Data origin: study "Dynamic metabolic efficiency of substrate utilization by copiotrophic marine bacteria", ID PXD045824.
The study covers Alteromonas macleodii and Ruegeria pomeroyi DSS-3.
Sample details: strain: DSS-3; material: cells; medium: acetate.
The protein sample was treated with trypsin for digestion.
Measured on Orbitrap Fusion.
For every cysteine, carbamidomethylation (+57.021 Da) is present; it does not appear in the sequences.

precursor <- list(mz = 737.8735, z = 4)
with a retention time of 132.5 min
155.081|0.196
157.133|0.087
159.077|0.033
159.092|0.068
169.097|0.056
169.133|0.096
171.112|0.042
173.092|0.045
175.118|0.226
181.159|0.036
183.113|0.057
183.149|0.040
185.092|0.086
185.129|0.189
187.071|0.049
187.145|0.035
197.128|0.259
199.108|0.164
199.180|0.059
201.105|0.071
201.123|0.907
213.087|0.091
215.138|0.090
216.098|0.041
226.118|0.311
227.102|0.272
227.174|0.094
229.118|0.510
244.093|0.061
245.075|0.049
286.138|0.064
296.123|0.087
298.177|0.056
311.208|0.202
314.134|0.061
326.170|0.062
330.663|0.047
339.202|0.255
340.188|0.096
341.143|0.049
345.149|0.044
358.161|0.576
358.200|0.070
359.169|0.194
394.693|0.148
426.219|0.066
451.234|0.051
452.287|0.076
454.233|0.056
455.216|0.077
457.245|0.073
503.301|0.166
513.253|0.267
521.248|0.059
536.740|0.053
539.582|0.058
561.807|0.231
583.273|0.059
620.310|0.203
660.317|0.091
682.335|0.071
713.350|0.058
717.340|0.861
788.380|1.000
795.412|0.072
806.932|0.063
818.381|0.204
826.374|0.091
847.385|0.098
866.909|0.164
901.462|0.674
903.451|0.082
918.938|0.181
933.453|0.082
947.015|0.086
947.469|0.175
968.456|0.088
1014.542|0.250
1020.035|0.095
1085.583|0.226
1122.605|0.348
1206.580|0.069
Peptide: VPEIDQTYKFDPDTTLAILAGFSHNR - 99%
Explained intensity: 43%
Protein's organism: Ruegeria pomeroyi
Precursor neutral mass: 2947.465 Da
Fragment ions: 175.12 -> y1 | 426.22 -> y3 | 513.25 -> y4 | 660.32 -> y5 | 330.66 -> y5++ | 717.34 -> y6 | 788.38 -> y7 | 394.69 -> y7++ | 901.46 -> y8 | 451.23 -> y8++ | 1014.54 -> y9 | 1085.58 -> y10 | 197.13 -> b2 | 326.17 -> b3 | 682.34 -> b6 | 866.91 -> b15-H2O++ | 169.13 -> a2 | 298.18 -> a3 | 296.12 -> internal-PDT-H2O | 314.13 -> internal-PDT | 340.19 -> internal-PEI | 358.16 -> internal-EID | 455.22 -> internal-PEID | 583.27 -> internal-PEIDQ